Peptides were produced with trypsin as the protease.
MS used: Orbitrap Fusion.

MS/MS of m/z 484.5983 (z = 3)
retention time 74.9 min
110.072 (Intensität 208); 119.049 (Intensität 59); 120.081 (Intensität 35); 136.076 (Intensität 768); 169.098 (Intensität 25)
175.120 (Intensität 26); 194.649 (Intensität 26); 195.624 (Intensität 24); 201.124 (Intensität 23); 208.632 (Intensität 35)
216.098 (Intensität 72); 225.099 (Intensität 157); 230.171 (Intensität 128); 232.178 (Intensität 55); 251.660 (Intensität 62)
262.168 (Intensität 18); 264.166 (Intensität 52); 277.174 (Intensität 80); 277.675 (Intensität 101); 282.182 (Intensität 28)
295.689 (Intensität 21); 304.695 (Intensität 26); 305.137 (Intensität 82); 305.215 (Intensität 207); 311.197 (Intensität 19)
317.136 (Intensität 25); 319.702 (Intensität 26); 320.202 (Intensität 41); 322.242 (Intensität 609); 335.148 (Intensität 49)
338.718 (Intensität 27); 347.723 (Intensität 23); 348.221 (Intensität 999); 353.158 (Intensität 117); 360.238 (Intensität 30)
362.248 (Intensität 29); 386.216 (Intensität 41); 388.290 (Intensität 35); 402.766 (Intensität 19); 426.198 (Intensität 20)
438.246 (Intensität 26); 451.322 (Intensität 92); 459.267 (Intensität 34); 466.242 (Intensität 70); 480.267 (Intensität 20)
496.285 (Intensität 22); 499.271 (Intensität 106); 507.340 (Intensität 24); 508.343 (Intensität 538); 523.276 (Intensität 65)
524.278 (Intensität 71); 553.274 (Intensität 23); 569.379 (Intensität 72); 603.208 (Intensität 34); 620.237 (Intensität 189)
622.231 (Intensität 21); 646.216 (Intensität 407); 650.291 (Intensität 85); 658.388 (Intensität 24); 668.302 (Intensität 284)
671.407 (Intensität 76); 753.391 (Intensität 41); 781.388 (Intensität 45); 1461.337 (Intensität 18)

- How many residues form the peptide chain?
  The peptide is 10 residues long.

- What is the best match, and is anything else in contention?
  {"HSQLSDLYGK[TMTpro]": 0.99}

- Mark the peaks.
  {"110.072": "imm(H)", "136.076": "imm(Y)", "225.099": "b2", "305.215": "whole tag", "335.148": "b3-H2O", "353.158": "b3", "438.246": "a4", "451.322": "y1", "466.242": "b4", "508.343": "y2", "553.274": "b5", "650.291": "b6-H2O", "668.302": "b6", "671.407": "y3", "753.391": "a7", "781.388": "b7"}